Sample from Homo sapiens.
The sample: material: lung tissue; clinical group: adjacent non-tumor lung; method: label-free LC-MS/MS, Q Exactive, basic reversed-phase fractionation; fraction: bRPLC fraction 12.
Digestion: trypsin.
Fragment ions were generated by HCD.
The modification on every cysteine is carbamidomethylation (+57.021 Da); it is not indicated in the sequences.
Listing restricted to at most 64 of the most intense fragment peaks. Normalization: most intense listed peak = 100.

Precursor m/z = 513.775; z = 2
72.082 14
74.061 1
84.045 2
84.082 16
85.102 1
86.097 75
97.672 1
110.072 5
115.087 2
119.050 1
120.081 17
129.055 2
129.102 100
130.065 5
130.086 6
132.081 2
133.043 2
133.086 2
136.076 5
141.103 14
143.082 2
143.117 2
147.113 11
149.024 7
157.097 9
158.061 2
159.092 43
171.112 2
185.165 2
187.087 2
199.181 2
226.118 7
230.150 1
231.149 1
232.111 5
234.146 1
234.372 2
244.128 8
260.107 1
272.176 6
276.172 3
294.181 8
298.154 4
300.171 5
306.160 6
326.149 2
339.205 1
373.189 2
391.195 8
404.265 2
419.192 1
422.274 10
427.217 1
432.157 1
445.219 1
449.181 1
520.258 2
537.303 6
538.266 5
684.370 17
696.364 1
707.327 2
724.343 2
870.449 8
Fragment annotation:
147.113  y1
294.181  y2
422.274  y3
537.303  y4
684.370  y5
870.449  y6
157.097  b1
130.086  y1-NH3
276.172  y2-H2O
404.265  y3-H2O
427.217  y6-NH3^2
129.102  a1
244.128  internal DK
391.195  internal FDK
449.181  internal WFD
538.266  internal FDKF
84.082  immonium K-NH3
86.097  immonium L/I
120.081  immonium F
159.092  immonium W
Best match: [Carbamyl]-IWFDKFK
Reliability: 99%
Other candidates: n/a
Chemical formula: C52H71N11O11; Calculated mass: 1025.5335 Da